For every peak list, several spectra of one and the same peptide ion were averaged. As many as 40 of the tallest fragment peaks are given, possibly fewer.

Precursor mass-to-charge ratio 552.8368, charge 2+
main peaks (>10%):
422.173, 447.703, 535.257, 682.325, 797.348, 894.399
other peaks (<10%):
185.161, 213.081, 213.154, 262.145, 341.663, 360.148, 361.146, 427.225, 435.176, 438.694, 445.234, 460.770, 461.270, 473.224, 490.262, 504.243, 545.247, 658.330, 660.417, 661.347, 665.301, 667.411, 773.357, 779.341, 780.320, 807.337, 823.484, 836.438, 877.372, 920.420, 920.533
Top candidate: IAPYSSILLK
How sure: high, 90%
Competing matches: none
Modified residues: none
Theoretical neutral mass: 1103.6590 Da
Matched intensity: 3%
Backbone bonds with an ion: 3 of 9
Order not shown by the fragments: I1-A2, S5-K10
Ions assigned: b4-H2O+ 427.225; b4+ 445.234; y8++ 460.770; y6+ 660.417; y7+ 823.484; y8+ 920.533

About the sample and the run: The origin of the sample is Zea mays. Fragmentation used: CID.